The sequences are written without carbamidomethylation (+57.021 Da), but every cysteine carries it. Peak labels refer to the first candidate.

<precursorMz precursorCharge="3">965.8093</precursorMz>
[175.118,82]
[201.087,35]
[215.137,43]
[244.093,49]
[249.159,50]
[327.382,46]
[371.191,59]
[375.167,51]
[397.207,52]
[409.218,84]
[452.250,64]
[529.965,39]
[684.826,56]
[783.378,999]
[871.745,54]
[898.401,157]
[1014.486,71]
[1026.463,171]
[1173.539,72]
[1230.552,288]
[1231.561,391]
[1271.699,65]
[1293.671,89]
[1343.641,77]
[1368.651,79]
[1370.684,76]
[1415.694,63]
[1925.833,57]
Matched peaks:
  175.118 y1+
  201.087 AE internal
  244.093 QD internal
  249.159 a2+
  375.167 PNY internal
  397.207 PVAE internal
  409.218 y3+
  783.378 y6+
  898.401 y7+
  1026.463 y8+
  1173.539 y9+
  1230.552 y10+
  1231.561 y10+ 13C
  1343.641 y11+
  1368.651 b13+
Candidate: YLGYTSMPVAEVGLALGFQDPNYFSR (0.90)
Mods: none | Monoisotopic mass: 2894.3949 Da | Error: +3.8 ppm | Protein: Putative transcriptional regulator (pobR, Q6MJ67) | Position in protein: 242-267 | Species: Bdellovibrio bacteriovorus | Neutral mass: 2894.406 Da

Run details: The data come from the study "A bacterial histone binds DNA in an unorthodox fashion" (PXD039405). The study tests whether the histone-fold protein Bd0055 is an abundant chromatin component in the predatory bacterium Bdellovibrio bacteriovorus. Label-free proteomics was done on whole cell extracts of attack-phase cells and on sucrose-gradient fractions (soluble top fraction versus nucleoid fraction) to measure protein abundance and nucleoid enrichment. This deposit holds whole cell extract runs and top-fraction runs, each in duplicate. The sample: organism: Bdellovibrio bacteriovorus; material: cells; extract: whole cell extract; method: Q Exactive, HCD, 120 min gradient. enzyme=trypsin. Fragmented by HCD.